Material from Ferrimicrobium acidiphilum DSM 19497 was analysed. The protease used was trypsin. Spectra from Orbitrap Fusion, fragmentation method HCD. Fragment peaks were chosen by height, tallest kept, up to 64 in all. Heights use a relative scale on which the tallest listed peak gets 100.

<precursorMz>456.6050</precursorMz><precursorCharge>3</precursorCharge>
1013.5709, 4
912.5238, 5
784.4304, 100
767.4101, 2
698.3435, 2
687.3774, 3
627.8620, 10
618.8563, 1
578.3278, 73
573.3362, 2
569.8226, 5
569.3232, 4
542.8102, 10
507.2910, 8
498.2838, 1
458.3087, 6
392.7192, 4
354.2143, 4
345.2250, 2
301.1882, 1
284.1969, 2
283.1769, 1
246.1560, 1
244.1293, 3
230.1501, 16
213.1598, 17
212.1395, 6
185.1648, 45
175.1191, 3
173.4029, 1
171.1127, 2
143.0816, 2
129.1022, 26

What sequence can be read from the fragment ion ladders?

The precursor is at m/z 456.6050, its charge is 3+, and its neutral mass is 1366.793 Da.

Take water plus a proton (19.018) as the start and read the y series from the C-terminus:
y1 175.1191: +156.1013 = R
y2 246.1560: +71.0369 = A
y3 345.2250: +99.0690 = V
y4 458.3087: +113.0837 = L/I
y5 573.3362: +115.0275 = D
y6 687.3774: +114.0412 = N
y7 784.4304: +97.0530 = P
y8 912.5238: +128.0934 = K
y9 1013.5709: +101.0471 = T
Subtract the last y ion from the whole peptide (MH+): 354.23 = unidentified residues

b ladder (N-terminus first), start = proton (1.007):
b2 213.1598: +212.1525 = a gap (could be L/I + V, in either order)
b3 284.1969: +71.0371 = A

Across the two ladders, b 284.1969 to the complement of y 1013.5709: 71.04 = A

Partial sequence: [gap 212.1525]AATKPNDLVAR. I and L are not distinguished.

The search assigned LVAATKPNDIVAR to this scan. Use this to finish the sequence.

LV weighs 212.152, for the gap of 212.1525.
Its calculated mass is 1366.793 Da, and the precursor gives 1366.793.

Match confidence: 99%
Interpreted peaks: AA internal 143.0816 | VA internal 171.1127 | y1 175.1191 | a2 185.1648 | TK-18 internal 212.1395 | b2 213.1598 | TK internal 230.1501 | AAT internal 244.1293 | y2 246.1560 | ATK-18 internal 283.1769 | b3 284.1969 | ATK internal 301.1882 | y3 345.2250 | y7^2+ 392.7192 | y4 458.3087 | y9-18^2+ 498.2838 | y9^2+ 507.2910 | y10^2+ 542.8102 | y11-18^2+ 569.3232 | y11-18^2+ iso1 569.8226 | y5 573.3362 | y11^2+ 578.3278 | y12-18^2+ 618.8563 | y12^2+ 627.8620 | y6 687.3774 | y7-17 767.4101 | y7 784.4304 | y8 912.5238 | y9 1013.5709